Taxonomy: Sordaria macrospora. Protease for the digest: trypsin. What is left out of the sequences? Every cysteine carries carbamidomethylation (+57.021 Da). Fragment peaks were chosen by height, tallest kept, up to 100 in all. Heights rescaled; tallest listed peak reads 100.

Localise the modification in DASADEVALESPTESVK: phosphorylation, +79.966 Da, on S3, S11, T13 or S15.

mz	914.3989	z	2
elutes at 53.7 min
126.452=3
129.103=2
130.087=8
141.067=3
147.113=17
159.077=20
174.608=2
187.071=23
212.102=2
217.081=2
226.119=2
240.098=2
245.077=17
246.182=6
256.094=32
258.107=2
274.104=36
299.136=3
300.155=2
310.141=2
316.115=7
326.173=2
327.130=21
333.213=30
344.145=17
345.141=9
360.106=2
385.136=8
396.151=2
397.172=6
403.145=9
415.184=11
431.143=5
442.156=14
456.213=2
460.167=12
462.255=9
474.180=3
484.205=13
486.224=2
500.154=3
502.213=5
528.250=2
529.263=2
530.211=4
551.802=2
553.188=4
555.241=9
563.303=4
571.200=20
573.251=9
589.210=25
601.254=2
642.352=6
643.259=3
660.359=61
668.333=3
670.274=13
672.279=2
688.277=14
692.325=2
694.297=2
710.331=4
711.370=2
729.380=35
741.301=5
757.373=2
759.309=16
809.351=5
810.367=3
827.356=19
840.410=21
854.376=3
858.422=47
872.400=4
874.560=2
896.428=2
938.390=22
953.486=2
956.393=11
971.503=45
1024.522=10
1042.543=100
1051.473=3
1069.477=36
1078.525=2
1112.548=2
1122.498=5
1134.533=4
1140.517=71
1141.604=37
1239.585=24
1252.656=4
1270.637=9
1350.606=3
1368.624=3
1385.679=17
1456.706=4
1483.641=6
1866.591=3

When tested against y5+ at 563.303 and y6+ at 660.359, the placement at S11 holds and the placement at T13 does not. ion(s): y3+ at 333.213, y4+ at 462.255 and y6+ at 660.359 | fits: S11 | does not fit: S15. Take b3+ at 274.104, y9+ at 1069.477 and y10+ at 1140.517: this evidence fits S11 and not S3. Site: S11. Peptide: DASADEVALES[+79.9663]PTESVK.

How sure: 99%
Identified fragments: {"129.103": "y1-H2O+", "130.087": "y1-NH3+", "147.113": "y1+", "159.077": "a2+", "187.071": "b2+", "217.081": "ES internal", "245.077": "DE internal", "246.182": "y2+", "256.094": "b3-H2O+", "274.104": "b3+", "300.155": "EVA internal", "316.115": "ADE internal", "327.130": "b4-H2O+", "333.213": "y3+", "344.145": "DEV internal", "345.141": "b4+", "403.145": "SADE internal", "415.184": "ADEV internal", "442.156": "b5-H2O+", "460.167": "b5+", "462.255": "y4+", "563.303": "y5+", "571.200": "b6-H2O+", "589.210": "b6+", "642.352": "y6-H2O+", "660.359": "y6+", "670.274": "b7-H2O+", "688.277": "b7+", "729.380": "y7-H3PO4+", "741.301": "b8-H2O+", "759.309": "b8+", "809.351": "y7-H2O+", "827.356": "y7+", "858.422": "y8-H3PO4+", "872.400": "b9+", "938.390": "y8-H2O+", "956.393": "y8+", "971.503": "y9-H3PO4+", "1042.543": "y10-H3PO4+", "1051.473": "y9-H2O+", "1069.477": "y9+", "1122.498": "y10-H2O+", "1140.517": "y10+", "1141.604": "y11-H3PO4+", "1239.585": "y11+", "1350.606": "y12-H2O+", "1368.624": "y12+", "1385.679": "y13-H3PO4+", "1456.706": "y14-H3PO4+", "1483.641": "y13+"}